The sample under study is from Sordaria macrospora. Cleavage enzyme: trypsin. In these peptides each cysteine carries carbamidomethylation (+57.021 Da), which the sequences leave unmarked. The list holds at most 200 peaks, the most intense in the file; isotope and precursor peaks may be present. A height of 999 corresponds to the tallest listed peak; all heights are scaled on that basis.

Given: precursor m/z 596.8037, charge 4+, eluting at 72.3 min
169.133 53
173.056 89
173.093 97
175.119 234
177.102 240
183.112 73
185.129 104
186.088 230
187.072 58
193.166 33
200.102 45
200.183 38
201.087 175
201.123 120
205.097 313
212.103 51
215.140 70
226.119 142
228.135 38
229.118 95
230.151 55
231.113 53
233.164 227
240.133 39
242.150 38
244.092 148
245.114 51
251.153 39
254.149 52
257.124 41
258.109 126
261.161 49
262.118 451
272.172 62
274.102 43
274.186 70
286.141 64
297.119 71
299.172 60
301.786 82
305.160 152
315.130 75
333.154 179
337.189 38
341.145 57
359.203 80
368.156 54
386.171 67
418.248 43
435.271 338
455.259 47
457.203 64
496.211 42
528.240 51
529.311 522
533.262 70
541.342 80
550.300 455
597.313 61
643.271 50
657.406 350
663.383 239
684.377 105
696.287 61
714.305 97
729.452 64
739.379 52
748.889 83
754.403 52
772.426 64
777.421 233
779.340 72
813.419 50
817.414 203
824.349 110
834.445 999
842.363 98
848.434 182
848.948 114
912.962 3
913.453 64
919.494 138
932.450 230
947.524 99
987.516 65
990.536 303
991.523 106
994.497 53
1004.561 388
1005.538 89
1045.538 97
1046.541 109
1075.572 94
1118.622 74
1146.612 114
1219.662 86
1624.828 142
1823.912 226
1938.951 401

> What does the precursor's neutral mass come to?
2383.186 Da = 4 × (m/z − 1.00728).

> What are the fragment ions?
m/z 175.119: y1+ +R
m/z 272.172: y2+ +P
m/z 359.203: y3+ +S
m/z 529.311: y5+ +GL
m/z 657.406: y6+ +K
m/z 772.426: y7+ +D
m/z 919.494: y8+ +F
m/z 990.536: y9+ +A
m/z 1118.622: y10+ +K
m/z 1219.662: y11+ +T
m/z 1624.828: y14+ +EEF
m/z 848.434: y15++ +A
m/z 1823.912: y17+ +GA
m/z 1938.951: y18+ +D
m/z 205.097: b2+ +FG
m/z 262.118: b3+ +G
m/z 333.154: b4+ +A
m/z 455.259: y4-NH3+
m/z 228.135: y4-NH3++
m/z 739.379: y13-H2O++
m/z 177.102: a2+
m/z 305.160: a4+
m/z 186.088: int(GGA)
m/z 200.102: int(GAA)
m/z 242.150: int(GAL)
m/z 244.092: int(DGA)
m/z 286.141: int(LDG)
m/z 299.172: int(GGAL)

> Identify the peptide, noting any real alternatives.
FGGALDGAAEEFTKAFDKGLSPR
P(correct): 99%
Probable co-eluting peptide: GAEGAGAEAAGLGNLDFLR, 3+, precursor 596.97. Ions: b3+ 258.109, b4+ 315.130, y3+ 435.271, y4+ 550.300, b8+ 643.271, y5+ 663.383, b9+ 714.305, y6+ 777.421, y7+ 834.445, b11+ 842.363, y8+ 947.524